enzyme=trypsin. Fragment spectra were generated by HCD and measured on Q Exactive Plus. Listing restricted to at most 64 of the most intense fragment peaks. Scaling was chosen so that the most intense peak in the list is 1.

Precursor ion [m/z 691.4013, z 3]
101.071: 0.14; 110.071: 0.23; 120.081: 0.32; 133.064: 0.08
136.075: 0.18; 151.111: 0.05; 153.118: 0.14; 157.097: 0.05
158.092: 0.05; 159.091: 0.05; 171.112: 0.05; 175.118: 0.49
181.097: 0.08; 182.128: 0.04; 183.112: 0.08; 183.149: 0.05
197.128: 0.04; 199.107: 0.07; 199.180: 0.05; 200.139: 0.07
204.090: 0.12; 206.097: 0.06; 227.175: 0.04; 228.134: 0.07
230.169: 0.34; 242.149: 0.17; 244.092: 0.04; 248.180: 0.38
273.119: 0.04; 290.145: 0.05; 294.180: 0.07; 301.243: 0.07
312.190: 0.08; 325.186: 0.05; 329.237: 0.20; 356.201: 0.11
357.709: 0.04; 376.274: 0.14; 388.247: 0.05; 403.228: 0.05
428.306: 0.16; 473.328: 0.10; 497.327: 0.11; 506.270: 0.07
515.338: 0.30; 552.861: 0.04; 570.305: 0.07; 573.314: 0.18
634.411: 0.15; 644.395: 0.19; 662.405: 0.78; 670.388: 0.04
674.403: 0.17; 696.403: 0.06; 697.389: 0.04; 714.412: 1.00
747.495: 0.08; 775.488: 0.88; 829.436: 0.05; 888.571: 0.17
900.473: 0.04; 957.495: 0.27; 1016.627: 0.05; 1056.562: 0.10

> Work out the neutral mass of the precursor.
Neutral mass: 2071.182 Da; formula: (m/z − 1.00728) × 3.

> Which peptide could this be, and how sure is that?
(tmt)-VVSFLLQVGADPTLLDR
Conf.: 99%

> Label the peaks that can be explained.
y6 = 714.412, b5 = 775.488, b4 = 662.405, y1 = 175.118, cleaved tag = 230.169, F immonium = 120.081, b3 = 515.338, y9 = 957.495, b1 = 329.237, b4-18 = 644.395, int(LQ) = 242.149, b6 = 888.571, b2 = 428.306, a4 = 634.411, Q immonium = 101.071, b3-18 = 497.327, y10 = 1056.562, int(PT-18) = 181.097, int(PTL) = 312.190, a5 = 747.495, a1 = 301.243, int(PTL-18) = 294.180, int(PT) = 199.107, int(QV) = 228.134, int(QV-28) = 200.139, y6-18 = 696.403, int(VG) = 157.097, int(PT-28) = 171.112, int(LL-28) = 199.180, y3 = 403.228, b7 = 1016.627, y7 = 829.436, y1-17 = 158.092, y2 = 290.145, y8 = 900.473, y6^2 = 357.709, y2-17 = 273.119, y6-17 = 697.389, int(GAD) = 244.092, int(LL) = 227.175

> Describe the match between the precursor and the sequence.
The theoretical value, m/z 691.4033, yields a relative error of -2.9 ppm.